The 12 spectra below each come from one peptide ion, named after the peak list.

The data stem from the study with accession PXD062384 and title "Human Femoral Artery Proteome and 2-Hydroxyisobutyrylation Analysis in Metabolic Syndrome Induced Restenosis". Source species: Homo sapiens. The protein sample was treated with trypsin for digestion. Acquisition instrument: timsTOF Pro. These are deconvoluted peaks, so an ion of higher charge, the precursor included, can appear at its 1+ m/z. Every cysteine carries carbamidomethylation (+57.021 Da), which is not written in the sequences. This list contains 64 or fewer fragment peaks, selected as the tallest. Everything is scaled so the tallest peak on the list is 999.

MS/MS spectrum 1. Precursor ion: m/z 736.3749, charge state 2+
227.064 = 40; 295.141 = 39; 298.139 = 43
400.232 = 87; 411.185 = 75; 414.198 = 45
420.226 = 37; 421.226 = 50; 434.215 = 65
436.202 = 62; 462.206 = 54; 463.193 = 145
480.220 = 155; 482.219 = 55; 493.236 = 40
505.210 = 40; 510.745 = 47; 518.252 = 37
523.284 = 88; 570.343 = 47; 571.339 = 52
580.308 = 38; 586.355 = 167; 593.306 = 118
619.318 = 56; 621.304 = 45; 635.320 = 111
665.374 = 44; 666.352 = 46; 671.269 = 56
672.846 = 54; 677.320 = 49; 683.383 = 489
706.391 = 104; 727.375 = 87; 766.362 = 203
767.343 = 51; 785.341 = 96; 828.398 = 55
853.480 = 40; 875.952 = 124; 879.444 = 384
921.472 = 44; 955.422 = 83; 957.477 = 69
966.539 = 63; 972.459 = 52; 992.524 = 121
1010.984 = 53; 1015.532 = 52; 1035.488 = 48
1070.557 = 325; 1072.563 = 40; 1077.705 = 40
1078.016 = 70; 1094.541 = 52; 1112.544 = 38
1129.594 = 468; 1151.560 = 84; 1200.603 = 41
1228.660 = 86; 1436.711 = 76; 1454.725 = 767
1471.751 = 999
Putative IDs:
1. QDVHLLMTNCIK - 0.99
Elemental formula: C62H106N18O19S2 | Taxon: Homo sapiens
Fragment annotation: b2-NH3 227.064, y3 420.226, b4-H2O 462.206, b4-NH3 463.193, b4 480.220, b9-NH3++ 518.252, b5 593.306, y5 635.320, b6 706.391, prec-H2O++ 727.375, y6 766.362, y7 879.444, y8 992.524, b9-NH3 1035.488, y9 1129.594, y10 1228.660, prec 1471.751

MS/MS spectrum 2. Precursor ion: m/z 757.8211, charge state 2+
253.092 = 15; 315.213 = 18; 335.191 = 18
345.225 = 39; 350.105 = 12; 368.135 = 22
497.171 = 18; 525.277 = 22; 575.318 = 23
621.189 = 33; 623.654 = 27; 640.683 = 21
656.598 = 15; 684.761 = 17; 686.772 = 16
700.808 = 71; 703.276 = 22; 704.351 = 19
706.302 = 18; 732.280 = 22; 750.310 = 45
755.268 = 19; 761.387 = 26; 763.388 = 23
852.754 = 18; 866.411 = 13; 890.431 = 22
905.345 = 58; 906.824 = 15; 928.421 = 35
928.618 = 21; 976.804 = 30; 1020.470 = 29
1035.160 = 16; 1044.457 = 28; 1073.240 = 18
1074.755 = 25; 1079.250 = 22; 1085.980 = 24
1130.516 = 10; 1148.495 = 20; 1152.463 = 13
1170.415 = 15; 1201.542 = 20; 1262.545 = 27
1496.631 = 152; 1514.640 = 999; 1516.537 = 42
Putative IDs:
1. DHNEEEGEETGLR - 0.90
Elemental formula: C59H91N19O28 | Taxon: Homo sapiens
Fragment annotation: b2 253.092, y3 345.225, b3-NH3 350.105, y5 575.318, y6 704.351, y7 761.387, y8 890.431, y10-H2O 1130.516, y10 1148.495, b10 1170.415, y11 1262.545, prec 1514.640

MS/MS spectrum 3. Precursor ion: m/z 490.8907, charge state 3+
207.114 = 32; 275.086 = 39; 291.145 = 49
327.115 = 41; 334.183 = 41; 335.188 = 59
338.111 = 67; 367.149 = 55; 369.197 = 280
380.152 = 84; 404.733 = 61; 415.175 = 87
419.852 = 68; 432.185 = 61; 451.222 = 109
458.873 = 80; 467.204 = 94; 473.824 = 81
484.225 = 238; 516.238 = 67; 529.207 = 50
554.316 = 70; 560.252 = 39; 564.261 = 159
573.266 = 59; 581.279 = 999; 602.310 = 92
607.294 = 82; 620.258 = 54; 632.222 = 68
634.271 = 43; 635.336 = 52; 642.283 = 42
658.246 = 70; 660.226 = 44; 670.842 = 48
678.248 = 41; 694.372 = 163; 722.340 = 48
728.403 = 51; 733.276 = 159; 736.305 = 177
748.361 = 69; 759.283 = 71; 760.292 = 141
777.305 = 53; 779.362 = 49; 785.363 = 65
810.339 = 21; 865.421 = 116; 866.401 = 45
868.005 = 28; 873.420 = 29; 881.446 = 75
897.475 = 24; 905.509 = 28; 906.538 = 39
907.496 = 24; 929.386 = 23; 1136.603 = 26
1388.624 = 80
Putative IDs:
1. HGYGCTTLPDGHR - 0.90
Elemental formula: C61H91N21O20S | Taxon: Homo sapiens
Fragment annotation: y5++ 291.145, y3 369.197, b7-H2O++ 380.152, b4 415.175, y4-NH3 467.204, y4 484.225, y5-NH3 564.261, y5 581.279, b6-H2O 658.246, y6 694.372, b7-H2O 759.283, b7 777.305

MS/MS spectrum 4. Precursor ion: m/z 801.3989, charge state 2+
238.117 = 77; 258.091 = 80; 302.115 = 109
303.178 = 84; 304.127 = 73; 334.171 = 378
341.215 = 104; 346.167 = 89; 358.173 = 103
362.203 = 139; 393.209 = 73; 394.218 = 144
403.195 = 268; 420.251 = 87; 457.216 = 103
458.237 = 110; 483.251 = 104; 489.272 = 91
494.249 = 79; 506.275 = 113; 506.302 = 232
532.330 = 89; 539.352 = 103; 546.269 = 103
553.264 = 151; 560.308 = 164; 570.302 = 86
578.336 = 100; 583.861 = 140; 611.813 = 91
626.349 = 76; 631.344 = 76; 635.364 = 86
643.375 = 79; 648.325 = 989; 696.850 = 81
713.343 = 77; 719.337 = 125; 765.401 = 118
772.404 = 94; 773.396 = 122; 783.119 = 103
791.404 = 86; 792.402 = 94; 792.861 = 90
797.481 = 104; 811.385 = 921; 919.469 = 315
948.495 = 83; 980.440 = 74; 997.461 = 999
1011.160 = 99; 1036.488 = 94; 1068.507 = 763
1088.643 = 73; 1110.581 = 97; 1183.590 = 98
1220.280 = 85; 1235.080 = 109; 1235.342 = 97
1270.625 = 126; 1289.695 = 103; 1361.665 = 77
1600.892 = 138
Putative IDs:
1. YGLSLAWYPCMLK - 0.90
Elemental formula: C76H112N16O18S2 | Taxon: Homo sapiens
Fragment annotation: internal PC 258.091, b3 334.171, b4-H2O 403.195, internal SLAW 458.237, y5 648.325, b7-H2O 773.396, b7 791.404, prec-H2O++ 792.402, y6 811.385, y7-NH3 980.440, y7 997.461, y8 1068.507

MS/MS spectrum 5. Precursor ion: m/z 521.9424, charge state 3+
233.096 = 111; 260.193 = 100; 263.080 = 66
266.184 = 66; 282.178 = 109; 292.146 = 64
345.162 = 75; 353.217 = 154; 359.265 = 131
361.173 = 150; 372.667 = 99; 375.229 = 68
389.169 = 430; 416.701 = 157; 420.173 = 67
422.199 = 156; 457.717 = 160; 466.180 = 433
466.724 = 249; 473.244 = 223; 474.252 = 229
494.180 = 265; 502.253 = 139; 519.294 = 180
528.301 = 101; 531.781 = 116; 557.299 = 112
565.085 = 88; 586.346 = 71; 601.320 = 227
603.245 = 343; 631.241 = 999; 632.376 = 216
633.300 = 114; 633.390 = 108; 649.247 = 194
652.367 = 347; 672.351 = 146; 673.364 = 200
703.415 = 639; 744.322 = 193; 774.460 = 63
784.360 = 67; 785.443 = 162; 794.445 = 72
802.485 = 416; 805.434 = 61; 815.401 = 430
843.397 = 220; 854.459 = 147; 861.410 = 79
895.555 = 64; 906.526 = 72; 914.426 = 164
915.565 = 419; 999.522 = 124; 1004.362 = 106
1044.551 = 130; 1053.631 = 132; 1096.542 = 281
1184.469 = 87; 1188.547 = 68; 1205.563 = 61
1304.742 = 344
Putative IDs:
1. EMGGHHIVALCVLK - 0.99
Elemental formula: C68H114N20O18S2 | Taxon: Homo sapiens
Fragment annotation: a2 233.096, y2 260.193, y3 359.265, b7-H2O++ 372.667, internal GGHH 389.169, b8-H2O++ 422.199, b9-H2O++ 457.717, b9++ 466.724, b5-H2O 494.180, y4 519.294, b6-H2O 631.241, y5 632.376, b6 649.247, y12++ 652.367, y6 703.415, b7-H2O 744.322, y7-NH3 785.443, y7 802.485, b8-H2O 843.397, b8 861.410, b9-H2O 914.426, y8 915.565, b11 1205.563

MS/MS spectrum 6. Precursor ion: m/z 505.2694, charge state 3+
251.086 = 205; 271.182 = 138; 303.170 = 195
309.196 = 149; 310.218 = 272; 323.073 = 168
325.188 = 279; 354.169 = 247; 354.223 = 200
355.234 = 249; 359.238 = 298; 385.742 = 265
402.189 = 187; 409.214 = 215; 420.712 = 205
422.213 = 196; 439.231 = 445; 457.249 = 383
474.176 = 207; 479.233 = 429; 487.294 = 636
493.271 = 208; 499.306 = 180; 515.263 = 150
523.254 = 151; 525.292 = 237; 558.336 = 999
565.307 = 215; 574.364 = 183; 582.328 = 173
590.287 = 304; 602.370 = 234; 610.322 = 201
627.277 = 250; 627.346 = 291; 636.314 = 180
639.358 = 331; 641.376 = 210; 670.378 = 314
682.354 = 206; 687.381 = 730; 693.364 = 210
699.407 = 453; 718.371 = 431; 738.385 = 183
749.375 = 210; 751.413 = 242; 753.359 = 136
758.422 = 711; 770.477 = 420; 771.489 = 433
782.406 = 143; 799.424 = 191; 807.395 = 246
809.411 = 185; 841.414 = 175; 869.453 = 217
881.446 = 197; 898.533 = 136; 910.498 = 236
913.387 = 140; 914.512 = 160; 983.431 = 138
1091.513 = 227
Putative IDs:
1. QKEQLEAEAQALR - 0.99
Elemental formula: C63H108N20O23 | Taxon: Homo sapiens
Fragment annotation: y2-NH3 271.182, y3 359.238, y4 487.294, y5 558.336, b5-NH3 610.322, b5 627.346, y6 687.381, y12++ 693.364, b6-H2O 738.385, y7 758.422, b7-H2O 809.411, y8-H2O 869.453

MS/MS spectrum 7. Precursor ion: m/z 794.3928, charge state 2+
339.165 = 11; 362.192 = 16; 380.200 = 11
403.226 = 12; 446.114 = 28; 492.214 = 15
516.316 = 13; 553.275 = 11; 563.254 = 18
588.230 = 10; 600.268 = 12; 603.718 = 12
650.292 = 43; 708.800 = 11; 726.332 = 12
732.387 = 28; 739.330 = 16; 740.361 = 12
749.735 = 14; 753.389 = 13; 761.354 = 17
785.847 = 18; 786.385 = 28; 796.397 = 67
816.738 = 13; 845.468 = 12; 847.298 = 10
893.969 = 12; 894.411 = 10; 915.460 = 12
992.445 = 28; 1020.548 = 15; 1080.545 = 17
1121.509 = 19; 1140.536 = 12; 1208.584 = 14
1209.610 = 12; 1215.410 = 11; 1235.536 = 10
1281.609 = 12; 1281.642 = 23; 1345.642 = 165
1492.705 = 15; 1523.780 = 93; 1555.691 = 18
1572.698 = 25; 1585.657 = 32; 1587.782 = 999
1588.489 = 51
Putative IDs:
1. NKHESM[Oxidation]ISELEVR - 0.90
Elemental formula: C65H110N20O24S | Taxon: Homo sapiens
Fragment annotation: b3-H2O 362.192, b3 380.200, y3 403.226, b4-NH3 492.214, y4 516.316, y6 732.387, y7 845.468, y10 1208.584, y11-CH4SO 1281.642, y11 1345.642, prec 1587.782

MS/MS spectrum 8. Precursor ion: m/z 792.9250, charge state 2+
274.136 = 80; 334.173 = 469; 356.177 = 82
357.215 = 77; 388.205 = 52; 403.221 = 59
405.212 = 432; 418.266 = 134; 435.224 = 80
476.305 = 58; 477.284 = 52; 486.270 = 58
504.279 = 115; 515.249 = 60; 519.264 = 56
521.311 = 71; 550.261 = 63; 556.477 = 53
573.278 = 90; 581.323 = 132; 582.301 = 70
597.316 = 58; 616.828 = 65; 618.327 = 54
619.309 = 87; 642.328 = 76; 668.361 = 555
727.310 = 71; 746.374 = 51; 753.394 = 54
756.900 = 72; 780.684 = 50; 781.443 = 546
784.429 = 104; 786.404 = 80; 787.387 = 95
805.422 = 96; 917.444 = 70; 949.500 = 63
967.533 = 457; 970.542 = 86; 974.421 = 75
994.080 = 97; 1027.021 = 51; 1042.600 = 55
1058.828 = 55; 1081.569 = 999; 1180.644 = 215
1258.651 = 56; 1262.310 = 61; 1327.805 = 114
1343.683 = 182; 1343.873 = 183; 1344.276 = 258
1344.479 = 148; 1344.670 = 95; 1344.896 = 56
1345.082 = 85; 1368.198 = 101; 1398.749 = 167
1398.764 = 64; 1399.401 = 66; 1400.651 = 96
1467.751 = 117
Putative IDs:
1. SVFAVNWISYLASK - 0.99
Elemental formula: C76H113N17O20 | Taxon: Homo sapiens
Fragment annotation: b3 334.173, b4 405.212, y4 418.266, internal SYLA 435.224, b5-H2O 486.270, b5 504.279, y5 581.323, y10-NH3++ 582.301, b6 618.327, y6 668.361, y7 781.443, b7-H2O 786.404, b7-NH3 787.387, y8-H2O 949.500, y8 967.533, y9 1081.569, y10 1180.644, y12 1398.749

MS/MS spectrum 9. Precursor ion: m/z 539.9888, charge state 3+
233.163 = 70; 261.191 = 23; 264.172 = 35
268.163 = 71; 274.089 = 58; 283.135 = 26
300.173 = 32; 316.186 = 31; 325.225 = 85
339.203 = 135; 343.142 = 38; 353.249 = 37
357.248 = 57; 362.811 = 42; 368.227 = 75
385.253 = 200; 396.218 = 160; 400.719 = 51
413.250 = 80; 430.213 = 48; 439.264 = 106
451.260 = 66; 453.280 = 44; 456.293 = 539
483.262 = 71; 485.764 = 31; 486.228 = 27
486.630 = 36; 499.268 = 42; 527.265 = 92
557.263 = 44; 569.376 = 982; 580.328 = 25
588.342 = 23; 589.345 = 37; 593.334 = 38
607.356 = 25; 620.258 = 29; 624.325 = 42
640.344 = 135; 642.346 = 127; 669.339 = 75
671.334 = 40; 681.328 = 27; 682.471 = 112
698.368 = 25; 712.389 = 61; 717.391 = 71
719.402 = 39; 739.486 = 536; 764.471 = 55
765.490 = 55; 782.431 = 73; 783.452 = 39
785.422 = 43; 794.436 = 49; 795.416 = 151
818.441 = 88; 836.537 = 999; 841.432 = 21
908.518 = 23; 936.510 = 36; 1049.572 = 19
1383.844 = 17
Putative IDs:
1. AAPLQGMLPGLLAPLR - 0.90
Elemental formula: C74H128N20O18S | Taxon: Homo sapiens
Fragment annotation: internal PLQ 339.203, y3-NH3 368.227, y3 385.253, internal LQGM 430.213, y4-NH3 439.264, y4 456.293, internal PLQGM 527.265, y5 569.376, b7 669.339, y6 682.471, y7 739.486, b8 782.431, y8 836.537, b10 936.510, b11 1049.572

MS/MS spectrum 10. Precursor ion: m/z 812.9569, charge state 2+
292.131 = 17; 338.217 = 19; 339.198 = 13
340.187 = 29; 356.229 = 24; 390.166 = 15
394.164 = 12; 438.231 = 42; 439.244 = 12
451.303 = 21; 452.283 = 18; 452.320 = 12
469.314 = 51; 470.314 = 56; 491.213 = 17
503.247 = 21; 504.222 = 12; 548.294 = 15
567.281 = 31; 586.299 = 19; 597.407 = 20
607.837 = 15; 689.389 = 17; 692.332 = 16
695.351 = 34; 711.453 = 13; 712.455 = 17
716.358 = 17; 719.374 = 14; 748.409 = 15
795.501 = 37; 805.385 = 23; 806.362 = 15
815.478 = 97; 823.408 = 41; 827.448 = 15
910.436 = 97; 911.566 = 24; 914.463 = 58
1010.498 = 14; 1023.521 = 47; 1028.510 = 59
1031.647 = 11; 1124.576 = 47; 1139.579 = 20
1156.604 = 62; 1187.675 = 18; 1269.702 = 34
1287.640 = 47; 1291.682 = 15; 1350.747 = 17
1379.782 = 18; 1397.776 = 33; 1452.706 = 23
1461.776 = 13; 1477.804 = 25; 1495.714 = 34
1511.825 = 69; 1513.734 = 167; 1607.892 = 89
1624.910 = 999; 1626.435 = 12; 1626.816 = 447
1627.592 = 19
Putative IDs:
1. INKLKNSLFEYQK - 0.99
Elemental formula: C75H121N19O21 | Taxon: Homo sapiens
Fragment annotation: b3-H2O 338.217, b3-NH3 339.198, b3 356.229, y3 438.231, b4-H2O 451.303, b4-NH3 452.283, b4 469.314, y4 567.281, b5 597.407, b6 711.453, b8 911.566, y7 914.463, y8-H2O 1010.498, y8 1028.510, y9-NH3 1139.579, y9 1156.604, b10 1187.675, y10 1269.702, b11 1350.747, y11-H2O 1379.782, y11 1397.776, b12-NH3 1461.776, y12 1511.825, prec 1624.910

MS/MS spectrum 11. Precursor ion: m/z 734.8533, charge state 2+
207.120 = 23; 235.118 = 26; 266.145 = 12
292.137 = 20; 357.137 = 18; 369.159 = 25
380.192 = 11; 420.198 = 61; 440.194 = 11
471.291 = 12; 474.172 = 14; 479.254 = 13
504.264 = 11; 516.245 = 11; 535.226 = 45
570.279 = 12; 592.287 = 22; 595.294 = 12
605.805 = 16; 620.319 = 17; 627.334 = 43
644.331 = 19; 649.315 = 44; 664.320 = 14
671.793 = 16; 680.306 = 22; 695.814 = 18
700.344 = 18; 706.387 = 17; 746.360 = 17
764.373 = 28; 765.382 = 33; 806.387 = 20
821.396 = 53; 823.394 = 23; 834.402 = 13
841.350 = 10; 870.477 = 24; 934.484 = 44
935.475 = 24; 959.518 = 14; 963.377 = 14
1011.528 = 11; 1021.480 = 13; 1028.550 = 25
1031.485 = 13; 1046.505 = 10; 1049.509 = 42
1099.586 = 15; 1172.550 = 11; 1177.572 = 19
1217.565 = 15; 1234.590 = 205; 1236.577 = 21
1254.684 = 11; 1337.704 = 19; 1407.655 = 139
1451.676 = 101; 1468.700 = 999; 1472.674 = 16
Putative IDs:
1. DVWRTYLDMNR - 0.90
Elemental formula: C64H97N19O19S | Taxon: Homo sapiens
Fragment annotation: y3 420.198, b8-H2O++ 516.245, y4 535.226, b6 821.396, b7 934.484, b8-H2O 1031.485, b8 1049.509, y9-H2O 1236.577, prec 1468.700

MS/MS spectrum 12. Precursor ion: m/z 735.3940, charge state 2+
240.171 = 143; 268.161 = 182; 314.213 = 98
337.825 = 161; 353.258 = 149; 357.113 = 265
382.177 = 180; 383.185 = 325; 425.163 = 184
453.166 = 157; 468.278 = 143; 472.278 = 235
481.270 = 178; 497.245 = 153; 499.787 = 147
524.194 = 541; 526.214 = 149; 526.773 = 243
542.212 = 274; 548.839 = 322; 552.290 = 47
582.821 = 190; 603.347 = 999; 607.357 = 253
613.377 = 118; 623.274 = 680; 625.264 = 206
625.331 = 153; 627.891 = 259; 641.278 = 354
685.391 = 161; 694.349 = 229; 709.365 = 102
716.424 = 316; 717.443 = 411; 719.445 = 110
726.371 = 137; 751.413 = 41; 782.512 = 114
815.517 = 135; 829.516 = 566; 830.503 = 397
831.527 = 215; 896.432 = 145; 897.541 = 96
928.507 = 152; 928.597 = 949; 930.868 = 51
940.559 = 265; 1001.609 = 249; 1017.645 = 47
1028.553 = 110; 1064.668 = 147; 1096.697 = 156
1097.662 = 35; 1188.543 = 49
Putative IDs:
1. EEDPAVLISEVLR - 0.90
Elemental formula: C64H108N16O23 | Taxon: Homo sapiens
Fragment annotation: b4-H2O 453.166, b5-H2O 524.194, b5 542.212, y10++ 548.839, y5 603.347, b6-H2O 623.274, b6 641.278, y6 716.424, y7 829.516, y8 928.597